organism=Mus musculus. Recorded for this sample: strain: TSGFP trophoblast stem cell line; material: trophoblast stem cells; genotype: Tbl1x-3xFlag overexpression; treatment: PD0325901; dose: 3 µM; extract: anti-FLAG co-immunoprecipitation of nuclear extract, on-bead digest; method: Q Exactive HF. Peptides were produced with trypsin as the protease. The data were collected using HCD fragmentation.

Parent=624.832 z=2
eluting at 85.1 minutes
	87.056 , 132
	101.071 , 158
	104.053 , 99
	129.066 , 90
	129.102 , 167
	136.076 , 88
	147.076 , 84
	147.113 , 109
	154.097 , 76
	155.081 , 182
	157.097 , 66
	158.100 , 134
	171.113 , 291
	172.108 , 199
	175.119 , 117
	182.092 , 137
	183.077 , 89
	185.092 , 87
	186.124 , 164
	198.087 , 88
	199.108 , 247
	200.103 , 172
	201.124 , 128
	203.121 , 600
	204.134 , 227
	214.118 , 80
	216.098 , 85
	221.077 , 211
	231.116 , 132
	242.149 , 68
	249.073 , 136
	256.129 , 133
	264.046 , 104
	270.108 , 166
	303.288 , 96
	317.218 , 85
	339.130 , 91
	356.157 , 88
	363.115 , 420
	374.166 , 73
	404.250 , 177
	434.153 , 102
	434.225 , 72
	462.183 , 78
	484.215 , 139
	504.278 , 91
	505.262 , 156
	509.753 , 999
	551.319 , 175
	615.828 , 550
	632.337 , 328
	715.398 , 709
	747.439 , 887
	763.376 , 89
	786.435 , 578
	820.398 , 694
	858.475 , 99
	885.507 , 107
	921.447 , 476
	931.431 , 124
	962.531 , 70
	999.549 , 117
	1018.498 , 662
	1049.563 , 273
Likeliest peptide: QASSQPVFSLGK
Assignment confidence: 99%
Formula: C55H89N15O18
Calculated monoisotopic mass: 1247.6510 Da
Intensity explained: 31%
Bonds covered: 9 of 11
Taxon: Mus musculus
Measured neutral mass: 1247.649 Da
Ions assigned: 147.113 [y1], 204.134 [y2], 317.218 [y3], 404.250 [y4], 551.319 [y5], 747.439 [y7], 962.531 [y9], 1049.563 [y10], 200.103 [b2], 374.166 [b4], 129.102 [y1-H2O], 186.124 [y2-H2O], 858.475 [y8-NH3], 182.092 [b2-H2O], 183.077 [b2-NH3], 270.108 [b3-NH3], 356.157 [b4-H2O], 484.215 [b5-H2O], 101.071 [a1], 172.108 [a2], 615.828 [prec-H2O++]
Further peaks fit a co-eluting peptide: VC(+45.99)NVAPIAGETK/2 at m/z 624.31, with 249.073 [b2], 363.115 [b3], 434.225 [y4], 462.183 [b4], 505.262 [y5], 715.398 [y7], 786.435 [y8], 885.507 [y9], 999.549 [y10]